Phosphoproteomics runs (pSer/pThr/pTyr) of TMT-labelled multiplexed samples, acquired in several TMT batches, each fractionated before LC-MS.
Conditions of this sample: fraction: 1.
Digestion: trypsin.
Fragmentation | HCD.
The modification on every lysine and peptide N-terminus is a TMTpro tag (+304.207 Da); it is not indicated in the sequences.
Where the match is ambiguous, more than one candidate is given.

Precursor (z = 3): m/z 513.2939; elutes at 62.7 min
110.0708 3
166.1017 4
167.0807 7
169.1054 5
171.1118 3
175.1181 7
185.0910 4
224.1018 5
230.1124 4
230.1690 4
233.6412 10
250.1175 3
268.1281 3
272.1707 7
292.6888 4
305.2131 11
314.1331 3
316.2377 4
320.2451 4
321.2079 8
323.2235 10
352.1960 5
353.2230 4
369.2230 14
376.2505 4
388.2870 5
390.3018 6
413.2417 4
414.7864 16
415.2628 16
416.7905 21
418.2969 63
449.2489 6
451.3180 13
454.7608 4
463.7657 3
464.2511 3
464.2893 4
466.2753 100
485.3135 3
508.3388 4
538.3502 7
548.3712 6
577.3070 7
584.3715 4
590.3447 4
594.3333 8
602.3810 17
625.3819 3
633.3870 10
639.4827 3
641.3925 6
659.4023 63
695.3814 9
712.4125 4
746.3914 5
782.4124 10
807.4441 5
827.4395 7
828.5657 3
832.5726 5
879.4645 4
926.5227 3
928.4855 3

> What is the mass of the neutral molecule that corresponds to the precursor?
It is 1536.860 Da, since (m/z − 1.00728) × 3 gives that value.

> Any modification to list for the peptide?
The answer is no.

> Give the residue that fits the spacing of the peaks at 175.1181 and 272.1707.
Peak-to-peak difference 97.0526; matches proline (P), residue mass 97.0528.

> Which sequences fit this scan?
LPSGPSTQPPPR (99%)

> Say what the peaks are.
int(PS-H2O)	167.0807
y1+	175.1181
int(PS)	185.0910
int(TQ)	230.1124
y4++	233.6412
y2+	272.1707
intact tag	305.2131
y3-NH3+	352.1960
y3+	369.2230
a1+	390.3018
b1+	418.2969
y4-NH3+	449.2489
y4+	466.2753
y5-NH3+	577.3070
b3-H2O+	584.3715
y5+	594.3333
b3+	602.3810
b4-H2O+	641.3925
b4+	659.4023
y6+	695.3814
y7+	782.4124
y8+	879.4645
b7-H2O+	926.5227

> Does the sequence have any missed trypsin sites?
No missed cleavages.

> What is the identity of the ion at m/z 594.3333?
You are looking at y5+ at m/z 594.3333, which corresponds to the last 5 residues (QPPPR), charge 1+.

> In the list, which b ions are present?
b1, b3 and b4.

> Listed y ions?
y1, y2, y3, y4, y5, y6, y7 and y8.